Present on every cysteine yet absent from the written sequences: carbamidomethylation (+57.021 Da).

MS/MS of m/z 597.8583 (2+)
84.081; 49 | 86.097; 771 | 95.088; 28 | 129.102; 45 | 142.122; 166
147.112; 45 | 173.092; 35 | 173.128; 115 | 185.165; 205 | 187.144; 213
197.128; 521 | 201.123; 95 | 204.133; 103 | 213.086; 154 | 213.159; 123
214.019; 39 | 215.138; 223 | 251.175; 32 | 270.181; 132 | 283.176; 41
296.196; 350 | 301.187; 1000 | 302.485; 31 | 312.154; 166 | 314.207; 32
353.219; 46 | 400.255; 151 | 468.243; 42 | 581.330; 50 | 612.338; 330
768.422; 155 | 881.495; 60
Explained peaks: imm(K-NH3) 84.081, imm(L/I) 86.097, y1-H2O 129.102, y1 147.112, int TV-CO 173.128, int VI-CO 185.165, a2 187.144, b2-H2O 197.128, int TV 201.123, y2 204.133, int PD 213.086, int VI 213.159, b2 215.138, int VIG 270.181, y3-H2O 283.176, b3-H2O 296.196, y3 301.187, int VPD 312.154, b3 314.207, y4 400.255, y6 612.338, y8 768.422
Best match: ITVIGVPDVPGK (99%)
Mass error: +0.1 ppm
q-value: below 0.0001
Precursor neutral mass: 1193.702 Da
Order not fixed by the main ion series: I1-T2, G5-V6, P7-D8

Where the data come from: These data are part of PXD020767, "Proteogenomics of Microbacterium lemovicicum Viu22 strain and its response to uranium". The sample was sourced from Microbacterium sp. LEw-1055. The sample: strain: Viu22. Protease: trypsin. Source instrument: Q Exactive HF.